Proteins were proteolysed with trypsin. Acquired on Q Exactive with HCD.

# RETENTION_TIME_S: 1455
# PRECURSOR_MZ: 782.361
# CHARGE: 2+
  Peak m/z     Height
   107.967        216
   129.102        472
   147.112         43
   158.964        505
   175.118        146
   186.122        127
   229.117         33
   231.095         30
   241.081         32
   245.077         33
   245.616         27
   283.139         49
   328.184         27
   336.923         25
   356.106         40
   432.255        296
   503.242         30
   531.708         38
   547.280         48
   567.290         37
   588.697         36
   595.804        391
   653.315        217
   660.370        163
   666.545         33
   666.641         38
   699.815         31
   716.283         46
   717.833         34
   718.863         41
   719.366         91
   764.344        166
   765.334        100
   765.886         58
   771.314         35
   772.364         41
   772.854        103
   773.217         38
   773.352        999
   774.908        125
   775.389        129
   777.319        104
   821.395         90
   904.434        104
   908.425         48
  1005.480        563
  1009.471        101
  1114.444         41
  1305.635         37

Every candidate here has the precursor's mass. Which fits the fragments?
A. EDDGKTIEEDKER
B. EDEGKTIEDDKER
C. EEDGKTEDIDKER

The answer is C, EEDGKTEDIDKER.

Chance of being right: 0.99
Marked peaks: 175.12 is y1, 186.12 is internal-GK, 229.12 is internal-DI, 231.10 is a2, 241.08 is b2-H2O, 245.08 is internal-ED, 356.11 is b3-H2O, 432.26 is y3, 503.24 is y8++, 547.28 is y4, 567.29 is y9++, 595.80 is y10++, 653.32 is y11++, 660.37 is y5, 717.83 is y12++, 771.31 is b7-H2O, 773.35 is parent-H2O++, 775.39 is y6, 904.43 is y7, 1005.48 is y8, 1114.44 is b10-H2O, 1305.64 is y11